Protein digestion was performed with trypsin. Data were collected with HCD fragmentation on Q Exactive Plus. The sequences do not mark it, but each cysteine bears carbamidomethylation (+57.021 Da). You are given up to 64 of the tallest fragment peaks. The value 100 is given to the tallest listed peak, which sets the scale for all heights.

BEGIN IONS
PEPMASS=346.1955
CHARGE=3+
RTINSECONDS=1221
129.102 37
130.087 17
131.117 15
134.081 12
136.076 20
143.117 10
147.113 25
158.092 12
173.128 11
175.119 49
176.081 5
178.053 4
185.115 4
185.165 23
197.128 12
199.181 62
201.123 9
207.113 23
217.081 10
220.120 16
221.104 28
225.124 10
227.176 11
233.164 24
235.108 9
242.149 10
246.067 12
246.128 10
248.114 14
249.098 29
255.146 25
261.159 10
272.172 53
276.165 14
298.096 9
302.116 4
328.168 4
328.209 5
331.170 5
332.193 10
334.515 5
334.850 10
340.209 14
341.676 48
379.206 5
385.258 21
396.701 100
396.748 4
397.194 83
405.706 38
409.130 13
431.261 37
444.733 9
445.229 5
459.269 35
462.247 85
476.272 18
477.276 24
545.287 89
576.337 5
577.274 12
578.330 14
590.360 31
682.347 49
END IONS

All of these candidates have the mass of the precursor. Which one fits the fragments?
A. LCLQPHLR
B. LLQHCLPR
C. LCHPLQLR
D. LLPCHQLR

B, which is LLQHCLPR.

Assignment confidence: near certain
Fragment annotation: 175.119 = y1 | 272.172 = y2 | 385.258 = y3 | 545.287 = y4 | 682.347 = y5 | 341.676 = y5^2+ | 405.706 = y6^2+ | 462.247 = y7^2+ | 227.176 = b2 | 158.092 = y1-NH3 | 255.146 = y2-NH3 | 397.194 = y6-NH3^2+ | 199.181 = a2 | 242.149 = int. LQ | 298.096 = int. HC | 379.206 = int. LQH